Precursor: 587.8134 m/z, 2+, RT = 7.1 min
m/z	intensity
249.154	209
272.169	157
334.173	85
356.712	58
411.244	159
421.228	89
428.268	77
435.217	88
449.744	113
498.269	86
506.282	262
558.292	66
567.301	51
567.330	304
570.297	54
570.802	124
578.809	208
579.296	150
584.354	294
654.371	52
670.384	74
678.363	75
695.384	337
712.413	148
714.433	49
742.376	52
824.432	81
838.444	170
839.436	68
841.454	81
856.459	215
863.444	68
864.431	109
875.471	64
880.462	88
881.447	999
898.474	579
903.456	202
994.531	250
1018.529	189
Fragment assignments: a2 at 249.154 | y2 at 272.169 | b3 at 334.173 | y6²⁺ at 356.712 | y3-NH3 at 411.244 | y7²⁺ at 421.228 | y3 at 428.268 | y8²⁺ at 449.744 | y9²⁺ at 506.282 | y5-NH3 at 567.330 | precursor-H2O²⁺ at 578.809 | precursor-NH3²⁺ at 579.296 | y5 at 584.354 | y6-NH3 at 695.384 | y6 at 712.413 | y7-NH3 at 824.432 | y7 at 841.454 | y8-H2O at 880.462 | y8-NH3 at 881.447 | y8 at 898.474 | b8 at 903.456 | y9-NH3 at 994.531
Possible peptides:
1. YLGEQGVRPR, high
Modifications: none
Chemical formula: C51H83N17O15
Precursor mass error: -11.2 ppm
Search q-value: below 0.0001

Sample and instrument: Recorded for this sample: organism: Macaca fascicularis; material: sperm. Digested with trypsin. The measurements were made on timsTOF Pro.